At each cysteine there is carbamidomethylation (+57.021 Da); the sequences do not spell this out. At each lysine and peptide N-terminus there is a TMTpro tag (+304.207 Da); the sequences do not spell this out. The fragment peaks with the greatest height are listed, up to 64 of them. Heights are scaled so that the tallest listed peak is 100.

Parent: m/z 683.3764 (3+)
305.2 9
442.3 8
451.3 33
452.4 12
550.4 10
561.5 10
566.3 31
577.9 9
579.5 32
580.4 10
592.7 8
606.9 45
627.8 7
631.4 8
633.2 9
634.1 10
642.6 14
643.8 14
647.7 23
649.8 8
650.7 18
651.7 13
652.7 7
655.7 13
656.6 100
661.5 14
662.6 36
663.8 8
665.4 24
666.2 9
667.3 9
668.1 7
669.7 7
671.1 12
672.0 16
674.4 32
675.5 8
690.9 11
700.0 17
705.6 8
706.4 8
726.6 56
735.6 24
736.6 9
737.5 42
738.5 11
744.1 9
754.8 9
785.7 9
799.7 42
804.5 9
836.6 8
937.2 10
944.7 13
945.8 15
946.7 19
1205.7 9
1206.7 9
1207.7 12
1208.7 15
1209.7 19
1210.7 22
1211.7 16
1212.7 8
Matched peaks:
m/z 451.3: y1 +K
m/z 579.5: y2 +Q
m/z 650.7: y3 +A
m/z 737.5: y4 +S
m/z 836.6: y5 +V
m/z 442.3: b1 +H
m/z 550.4: b7(2+)
m/z 606.9: b8(2+) +L
m/z 656.6: b9(2+) +V
m/z 700.0: b10(2+) +S
m/z 735.6: b11(2+) +A
m/z 799.7: b12(2+) +Q
m/z 561.5: y2-18
m/z 690.9: b10-18(2+)
m/z 726.6: b11-18(2+)
m/z 452.4: y1 M+1
m/z 580.4: y2 M+1
m/z 738.5: y4 M+1
Top candidate: HPSSPECLVSAQK
Match confidence: almost certain
Runners-up: none
Mods: only the fixed ones
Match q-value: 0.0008
From protein: Nuclear mitotic apparatus protein 1 (NUMA1, Q14980)
Measured neutral mass: 2047.107 Da

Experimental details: Taxonomy: Homo sapiens. Conditions of this sample: strain: HEK293A; material: cells; extract: streptavidin pulldown of biotinylated proteins; multiplexed conditions: Galphaq(Q209L)-TurboID, Galphaq(wild type)-TurboID, TurboID-CaaX control. Digested with trypsin. Acquisition details: instrument Orbitrap Fusion, fragmentation CID. MS2 resolution: low (0.5 m/z tolerance).